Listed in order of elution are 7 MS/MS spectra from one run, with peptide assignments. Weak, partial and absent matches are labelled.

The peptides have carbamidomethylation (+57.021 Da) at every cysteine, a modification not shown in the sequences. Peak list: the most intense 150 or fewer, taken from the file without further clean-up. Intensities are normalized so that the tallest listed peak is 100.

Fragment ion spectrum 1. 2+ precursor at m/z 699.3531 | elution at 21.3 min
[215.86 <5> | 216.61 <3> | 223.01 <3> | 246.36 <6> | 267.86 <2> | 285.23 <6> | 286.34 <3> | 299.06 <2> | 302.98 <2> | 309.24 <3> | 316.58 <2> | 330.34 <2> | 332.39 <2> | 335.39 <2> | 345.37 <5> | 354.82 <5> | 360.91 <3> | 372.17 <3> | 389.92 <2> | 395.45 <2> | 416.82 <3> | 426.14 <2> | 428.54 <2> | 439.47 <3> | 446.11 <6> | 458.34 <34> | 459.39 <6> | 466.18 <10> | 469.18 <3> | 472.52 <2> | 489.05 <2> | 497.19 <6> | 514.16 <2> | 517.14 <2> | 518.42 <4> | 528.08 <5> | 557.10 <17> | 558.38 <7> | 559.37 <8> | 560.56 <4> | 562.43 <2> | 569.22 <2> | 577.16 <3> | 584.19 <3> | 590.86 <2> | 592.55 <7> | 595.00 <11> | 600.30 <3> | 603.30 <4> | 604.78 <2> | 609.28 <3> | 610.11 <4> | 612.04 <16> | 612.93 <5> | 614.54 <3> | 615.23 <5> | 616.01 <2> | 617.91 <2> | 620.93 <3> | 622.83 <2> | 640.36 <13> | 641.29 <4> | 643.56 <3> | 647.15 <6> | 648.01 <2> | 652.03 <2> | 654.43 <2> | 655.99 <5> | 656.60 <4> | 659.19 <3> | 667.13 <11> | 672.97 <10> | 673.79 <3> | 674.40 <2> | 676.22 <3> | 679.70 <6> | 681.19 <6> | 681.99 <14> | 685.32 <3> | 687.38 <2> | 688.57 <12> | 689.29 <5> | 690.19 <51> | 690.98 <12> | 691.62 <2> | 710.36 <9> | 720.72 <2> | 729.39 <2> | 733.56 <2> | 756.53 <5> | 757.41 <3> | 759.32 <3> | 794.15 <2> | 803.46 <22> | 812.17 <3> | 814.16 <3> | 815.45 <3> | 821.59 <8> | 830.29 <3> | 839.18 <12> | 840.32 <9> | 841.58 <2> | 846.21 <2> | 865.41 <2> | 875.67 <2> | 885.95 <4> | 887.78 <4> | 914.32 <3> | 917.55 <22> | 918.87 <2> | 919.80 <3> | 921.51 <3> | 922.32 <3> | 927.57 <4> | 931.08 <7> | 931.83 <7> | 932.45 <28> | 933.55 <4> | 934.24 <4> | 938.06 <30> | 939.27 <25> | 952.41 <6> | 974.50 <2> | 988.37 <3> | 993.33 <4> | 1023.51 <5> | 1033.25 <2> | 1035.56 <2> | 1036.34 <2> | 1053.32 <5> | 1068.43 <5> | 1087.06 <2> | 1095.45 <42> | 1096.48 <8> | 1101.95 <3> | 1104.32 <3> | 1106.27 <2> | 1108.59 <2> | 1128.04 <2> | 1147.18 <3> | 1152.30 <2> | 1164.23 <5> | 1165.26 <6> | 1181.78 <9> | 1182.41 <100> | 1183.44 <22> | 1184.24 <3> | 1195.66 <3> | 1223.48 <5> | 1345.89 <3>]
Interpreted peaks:
ion	m/z
y4	446.11
y5	559.37
y6	688.57
y7	803.46
y8	932.45
y9	1095.45
y10	1182.41
b4	466.18
b5	595.00
b6	710.36
b7	839.18
b8	952.41
b9	1053.32
b11	1223.48
b3-H2O	285.23
b5-H2O	577.16
p-H2O^2	690.19
y5 isotope	560.56
y8 isotope	933.55
y9 isotope	1096.48
y10 isotope	1183.44
Peptide: SKSYEDELTVAR (0.99)

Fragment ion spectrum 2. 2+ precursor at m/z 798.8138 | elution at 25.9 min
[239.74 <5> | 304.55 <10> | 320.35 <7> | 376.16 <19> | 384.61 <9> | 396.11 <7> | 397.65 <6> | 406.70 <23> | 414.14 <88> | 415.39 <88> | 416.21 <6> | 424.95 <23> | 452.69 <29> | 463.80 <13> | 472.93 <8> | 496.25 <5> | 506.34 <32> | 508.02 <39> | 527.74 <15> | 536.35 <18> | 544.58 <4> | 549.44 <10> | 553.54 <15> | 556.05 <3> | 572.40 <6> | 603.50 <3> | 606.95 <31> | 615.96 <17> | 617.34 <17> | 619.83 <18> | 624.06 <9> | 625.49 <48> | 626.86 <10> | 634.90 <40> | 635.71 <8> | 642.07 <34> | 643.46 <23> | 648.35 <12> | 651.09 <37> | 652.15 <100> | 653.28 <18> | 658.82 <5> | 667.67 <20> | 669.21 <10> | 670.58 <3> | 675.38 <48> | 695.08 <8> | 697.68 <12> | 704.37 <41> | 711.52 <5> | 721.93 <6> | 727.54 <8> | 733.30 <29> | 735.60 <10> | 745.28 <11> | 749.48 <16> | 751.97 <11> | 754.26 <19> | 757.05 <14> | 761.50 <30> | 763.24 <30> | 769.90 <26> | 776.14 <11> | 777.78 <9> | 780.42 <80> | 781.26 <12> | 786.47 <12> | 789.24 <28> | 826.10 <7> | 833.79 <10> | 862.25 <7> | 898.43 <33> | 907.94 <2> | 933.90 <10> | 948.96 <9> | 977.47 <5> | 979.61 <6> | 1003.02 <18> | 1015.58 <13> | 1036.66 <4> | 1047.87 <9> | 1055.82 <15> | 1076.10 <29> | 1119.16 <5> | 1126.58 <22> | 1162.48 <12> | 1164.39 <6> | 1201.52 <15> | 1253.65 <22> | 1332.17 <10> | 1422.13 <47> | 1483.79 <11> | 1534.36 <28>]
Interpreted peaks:
ion	m/z
y4	549.44
y5	648.35
y7	862.25
y8	977.47
b10	1162.48
Peptide: DMDEEDDVVNMER (0.85) or another sequence or form (0.15)

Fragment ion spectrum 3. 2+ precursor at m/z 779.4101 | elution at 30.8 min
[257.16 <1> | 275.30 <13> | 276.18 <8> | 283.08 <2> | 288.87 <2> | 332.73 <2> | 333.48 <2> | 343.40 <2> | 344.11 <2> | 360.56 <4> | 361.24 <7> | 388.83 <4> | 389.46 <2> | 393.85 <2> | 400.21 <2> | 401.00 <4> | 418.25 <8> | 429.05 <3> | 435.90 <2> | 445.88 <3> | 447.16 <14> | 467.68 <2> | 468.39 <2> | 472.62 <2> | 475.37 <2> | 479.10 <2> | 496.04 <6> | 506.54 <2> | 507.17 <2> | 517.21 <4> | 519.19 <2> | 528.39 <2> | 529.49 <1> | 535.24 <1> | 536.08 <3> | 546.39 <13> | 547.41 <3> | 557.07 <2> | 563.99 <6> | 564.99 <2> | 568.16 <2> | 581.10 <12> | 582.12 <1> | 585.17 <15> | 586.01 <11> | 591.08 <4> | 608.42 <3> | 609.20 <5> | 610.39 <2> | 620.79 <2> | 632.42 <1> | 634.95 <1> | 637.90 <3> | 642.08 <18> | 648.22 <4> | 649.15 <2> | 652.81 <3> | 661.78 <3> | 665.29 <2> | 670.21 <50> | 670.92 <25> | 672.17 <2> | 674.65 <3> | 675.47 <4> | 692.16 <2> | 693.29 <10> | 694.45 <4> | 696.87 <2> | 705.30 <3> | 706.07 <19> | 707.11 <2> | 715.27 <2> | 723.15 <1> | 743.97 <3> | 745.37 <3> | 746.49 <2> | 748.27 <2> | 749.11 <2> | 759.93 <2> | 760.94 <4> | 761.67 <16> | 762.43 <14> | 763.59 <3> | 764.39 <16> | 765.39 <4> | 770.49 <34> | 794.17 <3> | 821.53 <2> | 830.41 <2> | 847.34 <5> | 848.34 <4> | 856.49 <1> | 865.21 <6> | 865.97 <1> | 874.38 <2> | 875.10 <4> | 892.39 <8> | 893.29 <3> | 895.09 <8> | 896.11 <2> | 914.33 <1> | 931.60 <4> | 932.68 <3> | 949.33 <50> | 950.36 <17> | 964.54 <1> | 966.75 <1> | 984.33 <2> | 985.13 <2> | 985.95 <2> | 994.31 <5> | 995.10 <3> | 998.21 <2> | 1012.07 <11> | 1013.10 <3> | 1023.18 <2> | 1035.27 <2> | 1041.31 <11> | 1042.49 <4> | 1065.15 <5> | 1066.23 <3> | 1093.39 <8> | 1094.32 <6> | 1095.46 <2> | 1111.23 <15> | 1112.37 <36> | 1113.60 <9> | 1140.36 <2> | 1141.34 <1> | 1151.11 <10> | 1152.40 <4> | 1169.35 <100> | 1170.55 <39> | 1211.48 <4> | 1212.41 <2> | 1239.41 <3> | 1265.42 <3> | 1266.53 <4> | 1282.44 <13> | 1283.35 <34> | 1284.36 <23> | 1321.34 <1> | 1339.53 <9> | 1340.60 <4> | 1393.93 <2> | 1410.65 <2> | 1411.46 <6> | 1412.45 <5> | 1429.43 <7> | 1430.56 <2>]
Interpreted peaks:
ion	m/z
y2	275.30
y4	447.16
y5	546.39
y6	693.29
y7	764.39
y8	892.39
y9	949.33
y10	1112.37
y11	1169.35
y11^2	585.17
y12	1282.44
y13	1339.53
y13^2	670.21
b6	609.20
b8	794.17
b9	865.21
b10	1012.07
b11	1111.23
b13	1283.35
b14	1411.46
y11-NH3	1152.40
b6-H2O	591.08
b7-H2O	648.22
b9-H2O	847.34
b10-H2O	994.31
b11-H2O	1093.39
b13-NH3	1266.53
a5	418.25
a6	581.10
y14^2 or b14^2	706.07
p-H2O^2	770.49
y5 isotope	547.41
b6 isotope	610.39
b7-H2O isotope	649.15
y6 isotope	694.45
y7 isotope	765.39
y8 isotope	893.29
y9 isotope	950.36
b10 isotope	1013.10
y11 isotope	1170.55
b13 isotope	1284.36
y13 isotope	1340.60
b14 isotope	1412.45
Peptide: FAGIGYGQAFVGDKK (0.99)

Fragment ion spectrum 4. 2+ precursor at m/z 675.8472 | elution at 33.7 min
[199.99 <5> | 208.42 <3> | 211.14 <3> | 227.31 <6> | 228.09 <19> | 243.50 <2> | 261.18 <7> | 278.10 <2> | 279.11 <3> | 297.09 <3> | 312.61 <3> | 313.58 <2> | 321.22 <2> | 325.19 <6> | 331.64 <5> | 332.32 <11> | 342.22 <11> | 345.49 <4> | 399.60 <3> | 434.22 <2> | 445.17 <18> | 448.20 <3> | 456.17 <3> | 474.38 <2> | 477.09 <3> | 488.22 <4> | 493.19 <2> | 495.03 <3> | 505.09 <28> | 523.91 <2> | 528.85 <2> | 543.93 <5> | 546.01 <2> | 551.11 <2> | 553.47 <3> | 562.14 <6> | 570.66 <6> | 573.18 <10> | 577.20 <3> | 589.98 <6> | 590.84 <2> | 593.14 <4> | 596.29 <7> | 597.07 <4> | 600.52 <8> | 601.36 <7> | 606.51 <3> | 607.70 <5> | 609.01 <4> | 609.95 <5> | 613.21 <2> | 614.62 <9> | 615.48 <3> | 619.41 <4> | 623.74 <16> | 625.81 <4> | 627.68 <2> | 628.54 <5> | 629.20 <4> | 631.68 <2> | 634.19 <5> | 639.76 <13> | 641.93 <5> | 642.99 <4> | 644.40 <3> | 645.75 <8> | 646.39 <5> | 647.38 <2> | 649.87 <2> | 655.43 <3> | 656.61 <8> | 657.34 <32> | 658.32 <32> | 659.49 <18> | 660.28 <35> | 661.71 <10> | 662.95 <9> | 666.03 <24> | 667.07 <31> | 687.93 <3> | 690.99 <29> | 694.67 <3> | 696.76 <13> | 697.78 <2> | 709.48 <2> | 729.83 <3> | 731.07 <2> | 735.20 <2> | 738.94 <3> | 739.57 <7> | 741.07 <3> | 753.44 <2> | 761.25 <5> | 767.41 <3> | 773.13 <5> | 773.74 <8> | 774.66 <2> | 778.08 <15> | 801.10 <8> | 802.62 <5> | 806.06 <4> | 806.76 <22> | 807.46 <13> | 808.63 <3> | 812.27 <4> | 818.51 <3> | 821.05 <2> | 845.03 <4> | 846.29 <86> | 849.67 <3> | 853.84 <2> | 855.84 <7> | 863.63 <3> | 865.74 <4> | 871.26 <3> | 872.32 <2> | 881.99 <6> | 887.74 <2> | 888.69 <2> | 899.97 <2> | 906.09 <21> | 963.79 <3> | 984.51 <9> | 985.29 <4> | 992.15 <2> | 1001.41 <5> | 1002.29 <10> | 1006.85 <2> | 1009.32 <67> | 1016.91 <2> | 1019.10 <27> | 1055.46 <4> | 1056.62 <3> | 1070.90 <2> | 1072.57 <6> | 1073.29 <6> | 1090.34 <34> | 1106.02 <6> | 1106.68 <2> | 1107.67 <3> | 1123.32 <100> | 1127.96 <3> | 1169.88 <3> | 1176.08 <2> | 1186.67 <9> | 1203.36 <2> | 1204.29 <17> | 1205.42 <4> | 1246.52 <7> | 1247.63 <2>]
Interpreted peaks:
ion	m/z
y4	445.17
y5	573.18
y6	660.28
y7	846.29
y8	1009.32
y9	1123.32
b2	228.09
b3	342.22
b4	505.09
b5	690.99
b6	778.08
b7	906.09
b8	1019.10
b9	1090.34
b10	1204.29
b8-NH3	1002.29
b9-NH3	1073.29
a2	199.99
a4	477.09
p-H2O^2	667.07
b10 isotope	1205.42
Peptide: NLNYWSQIANK (0.99)

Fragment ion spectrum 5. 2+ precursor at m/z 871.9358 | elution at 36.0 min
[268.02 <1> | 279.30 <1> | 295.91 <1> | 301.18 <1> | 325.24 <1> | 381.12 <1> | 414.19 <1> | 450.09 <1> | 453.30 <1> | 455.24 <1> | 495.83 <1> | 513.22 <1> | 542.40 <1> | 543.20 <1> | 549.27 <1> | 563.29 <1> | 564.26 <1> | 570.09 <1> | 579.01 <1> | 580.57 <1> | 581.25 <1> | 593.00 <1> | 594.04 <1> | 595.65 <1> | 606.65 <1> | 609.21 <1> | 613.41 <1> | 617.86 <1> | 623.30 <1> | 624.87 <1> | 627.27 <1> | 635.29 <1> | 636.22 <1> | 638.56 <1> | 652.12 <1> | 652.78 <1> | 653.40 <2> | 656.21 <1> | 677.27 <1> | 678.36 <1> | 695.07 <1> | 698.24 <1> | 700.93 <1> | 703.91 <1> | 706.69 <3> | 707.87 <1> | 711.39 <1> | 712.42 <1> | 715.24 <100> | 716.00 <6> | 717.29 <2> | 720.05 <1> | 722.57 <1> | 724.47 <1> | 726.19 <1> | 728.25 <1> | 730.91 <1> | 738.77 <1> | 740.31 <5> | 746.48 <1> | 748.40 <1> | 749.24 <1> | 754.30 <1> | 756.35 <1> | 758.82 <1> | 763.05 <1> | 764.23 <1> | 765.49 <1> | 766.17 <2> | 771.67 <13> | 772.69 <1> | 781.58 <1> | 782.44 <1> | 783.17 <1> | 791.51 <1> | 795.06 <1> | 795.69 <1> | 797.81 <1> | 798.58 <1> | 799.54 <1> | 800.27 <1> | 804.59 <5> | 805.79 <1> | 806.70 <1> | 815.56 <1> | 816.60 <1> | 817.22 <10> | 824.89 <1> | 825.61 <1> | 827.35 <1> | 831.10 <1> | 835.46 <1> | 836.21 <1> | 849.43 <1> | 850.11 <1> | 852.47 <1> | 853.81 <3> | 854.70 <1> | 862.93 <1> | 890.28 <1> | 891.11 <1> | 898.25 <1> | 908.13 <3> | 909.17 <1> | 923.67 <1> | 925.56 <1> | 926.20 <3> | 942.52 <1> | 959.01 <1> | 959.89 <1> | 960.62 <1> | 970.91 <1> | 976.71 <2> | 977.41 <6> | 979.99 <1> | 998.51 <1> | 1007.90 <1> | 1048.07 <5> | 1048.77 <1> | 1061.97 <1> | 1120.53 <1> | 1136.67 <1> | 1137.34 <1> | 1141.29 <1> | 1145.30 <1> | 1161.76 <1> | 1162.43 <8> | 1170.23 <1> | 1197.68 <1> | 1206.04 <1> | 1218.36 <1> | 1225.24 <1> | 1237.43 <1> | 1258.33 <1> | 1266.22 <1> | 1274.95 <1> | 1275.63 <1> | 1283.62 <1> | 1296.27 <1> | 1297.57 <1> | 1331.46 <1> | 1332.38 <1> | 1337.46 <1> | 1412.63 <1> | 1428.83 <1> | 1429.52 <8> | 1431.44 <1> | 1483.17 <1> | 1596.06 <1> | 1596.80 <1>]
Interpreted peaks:
ion	m/z
y7	817.22
y8	977.41
y9	1048.07
y10	1162.43
y13	1429.52
y13^2	715.24
y14^2	771.67
b8	766.17
b9	926.20
b9-H2O	908.13
b9-H2O isotope	909.17
Peptide: LSIPGLNACPNCGELK (0.99)

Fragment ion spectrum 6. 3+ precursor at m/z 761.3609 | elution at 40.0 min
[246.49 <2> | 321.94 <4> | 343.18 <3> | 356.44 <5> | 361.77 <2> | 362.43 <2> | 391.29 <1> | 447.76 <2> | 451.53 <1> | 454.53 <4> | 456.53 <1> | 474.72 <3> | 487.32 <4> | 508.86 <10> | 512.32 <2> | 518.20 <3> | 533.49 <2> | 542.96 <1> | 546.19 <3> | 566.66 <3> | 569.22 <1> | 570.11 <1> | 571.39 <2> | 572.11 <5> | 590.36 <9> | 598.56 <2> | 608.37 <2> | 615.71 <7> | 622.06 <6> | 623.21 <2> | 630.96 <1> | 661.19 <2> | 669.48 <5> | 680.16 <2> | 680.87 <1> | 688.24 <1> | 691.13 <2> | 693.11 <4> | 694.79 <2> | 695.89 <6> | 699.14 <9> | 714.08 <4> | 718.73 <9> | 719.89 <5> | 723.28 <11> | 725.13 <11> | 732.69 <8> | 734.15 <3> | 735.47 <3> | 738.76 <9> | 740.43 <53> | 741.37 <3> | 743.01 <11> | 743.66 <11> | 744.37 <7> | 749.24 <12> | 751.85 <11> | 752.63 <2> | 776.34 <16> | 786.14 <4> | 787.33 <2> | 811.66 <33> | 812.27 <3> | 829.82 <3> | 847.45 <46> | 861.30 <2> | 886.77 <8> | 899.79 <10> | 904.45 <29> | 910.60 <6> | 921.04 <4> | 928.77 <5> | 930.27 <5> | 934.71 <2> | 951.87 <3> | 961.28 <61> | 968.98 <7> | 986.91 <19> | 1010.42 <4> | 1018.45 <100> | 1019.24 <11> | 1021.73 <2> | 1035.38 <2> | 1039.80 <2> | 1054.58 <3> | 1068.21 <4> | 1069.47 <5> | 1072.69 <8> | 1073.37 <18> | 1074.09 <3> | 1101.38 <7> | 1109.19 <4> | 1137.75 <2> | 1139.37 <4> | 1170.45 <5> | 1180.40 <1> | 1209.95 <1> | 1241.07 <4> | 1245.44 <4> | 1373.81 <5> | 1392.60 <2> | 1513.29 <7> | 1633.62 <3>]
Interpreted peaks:
ion	m/z
y12^2	669.48
y13^2	718.73
y14^2	776.34
y15^2	811.66
y16^2	847.45
y17^2	904.45
y18^2	961.28
y19^2	1018.45
y20^2	1068.21
b20^2	1054.58
Peptide: M[+15.9949]VDLNAADVEAAMRM[+15.9949]VEGTAR (0.70) or M[+15.9949]VDLNAADVEAAM[+15.9949]RMVEGTAR (0.30)

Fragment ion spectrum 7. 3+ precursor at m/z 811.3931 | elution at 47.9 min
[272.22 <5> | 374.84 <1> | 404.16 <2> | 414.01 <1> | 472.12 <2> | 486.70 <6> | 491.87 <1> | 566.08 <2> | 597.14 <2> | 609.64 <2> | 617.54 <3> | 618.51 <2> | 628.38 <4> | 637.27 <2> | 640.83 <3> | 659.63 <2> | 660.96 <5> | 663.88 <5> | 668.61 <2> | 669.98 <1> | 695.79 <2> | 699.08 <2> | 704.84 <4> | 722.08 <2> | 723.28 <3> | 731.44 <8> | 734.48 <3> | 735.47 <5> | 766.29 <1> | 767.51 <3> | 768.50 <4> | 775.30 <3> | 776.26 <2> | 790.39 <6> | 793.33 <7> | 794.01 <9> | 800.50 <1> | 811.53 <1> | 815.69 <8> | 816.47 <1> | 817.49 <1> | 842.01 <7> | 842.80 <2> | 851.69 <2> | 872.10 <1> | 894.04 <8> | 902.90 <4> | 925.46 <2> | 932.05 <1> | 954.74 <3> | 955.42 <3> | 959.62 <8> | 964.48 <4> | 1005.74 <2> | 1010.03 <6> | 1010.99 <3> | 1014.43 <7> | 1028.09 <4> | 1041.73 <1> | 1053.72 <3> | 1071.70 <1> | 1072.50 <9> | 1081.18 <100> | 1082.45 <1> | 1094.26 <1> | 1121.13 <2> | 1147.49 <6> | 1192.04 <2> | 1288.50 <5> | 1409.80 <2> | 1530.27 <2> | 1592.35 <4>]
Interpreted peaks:
ion	m/z
y7	731.44
y16^2	794.01
y18^2	902.90
y19^2	959.62
y20^2	1010.03
b6	628.38
b15^2	734.48
b19^2	964.48
y18-H2O^2	894.04
b19-H2O^2	955.42
Peptide: ADVQTIAM[+15.9949]GM[+15.9949]AASMGSFLLTAGEK (0.70) or ADVQTIAM[+15.9949]GMAASM[+15.9949]GSFLLTAGEK (0.15) or another sequence or form (0.15)

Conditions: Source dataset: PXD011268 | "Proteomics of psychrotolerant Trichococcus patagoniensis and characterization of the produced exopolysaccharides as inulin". The sample under study is from Trichococcus patagoniensis. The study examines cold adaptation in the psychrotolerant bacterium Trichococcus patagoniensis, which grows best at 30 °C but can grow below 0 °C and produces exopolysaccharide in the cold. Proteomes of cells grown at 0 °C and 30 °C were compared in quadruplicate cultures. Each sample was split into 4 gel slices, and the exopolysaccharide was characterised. Cleaved with trypsin. The mass spectrometer used was LTQ Orbitrap, with CID as the fragmentation method. Fragments were measured at unit resolution, so match them within 0.5 m/z.